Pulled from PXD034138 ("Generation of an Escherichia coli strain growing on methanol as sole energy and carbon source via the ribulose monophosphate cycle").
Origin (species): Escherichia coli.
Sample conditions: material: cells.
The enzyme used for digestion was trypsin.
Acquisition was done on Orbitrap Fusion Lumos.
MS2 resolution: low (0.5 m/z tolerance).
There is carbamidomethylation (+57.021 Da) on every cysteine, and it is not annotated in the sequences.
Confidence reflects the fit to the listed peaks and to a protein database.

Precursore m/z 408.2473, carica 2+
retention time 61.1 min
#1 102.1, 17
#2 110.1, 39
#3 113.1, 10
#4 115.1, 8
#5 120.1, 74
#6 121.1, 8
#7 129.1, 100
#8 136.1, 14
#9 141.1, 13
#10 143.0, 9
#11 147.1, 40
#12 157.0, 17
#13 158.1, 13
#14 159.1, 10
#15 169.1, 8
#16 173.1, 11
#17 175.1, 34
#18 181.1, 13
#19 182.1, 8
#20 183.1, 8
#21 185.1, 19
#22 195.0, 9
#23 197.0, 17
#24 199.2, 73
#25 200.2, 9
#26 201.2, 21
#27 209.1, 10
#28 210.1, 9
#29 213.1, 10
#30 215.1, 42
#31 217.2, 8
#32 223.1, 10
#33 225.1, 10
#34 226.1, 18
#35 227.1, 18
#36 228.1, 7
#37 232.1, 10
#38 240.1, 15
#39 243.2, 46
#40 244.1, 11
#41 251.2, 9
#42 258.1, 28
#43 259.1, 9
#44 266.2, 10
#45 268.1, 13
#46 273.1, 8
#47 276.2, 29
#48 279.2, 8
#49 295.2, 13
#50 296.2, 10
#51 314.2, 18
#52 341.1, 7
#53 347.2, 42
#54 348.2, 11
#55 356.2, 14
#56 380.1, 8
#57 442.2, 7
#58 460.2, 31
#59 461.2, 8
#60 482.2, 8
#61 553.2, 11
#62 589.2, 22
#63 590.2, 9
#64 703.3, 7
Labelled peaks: 147.1 = y1 +K, 276.2 = y2 +E, 347.2 = y3 +A, 460.2 = y4 +L, 589.2 = y5 +E, 295.2 = y5 2+, 356.2 = b3 +LLE, 129.1 = y1-H2O, 258.1 = y2-H2O, 442.2 = y4-H2O, 209.1 = b2-H2O, 199.2 = a2, 461.2 = y4 M+1, 590.2 = y5 M+1
Interpretation: LLELAEK [probable]; ILEIAEK [outside chance]
Modifications: none
Mass error: +0.0 ppm
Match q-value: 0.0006
Observed mass: 814.480 Da
Stretches of unproven order: none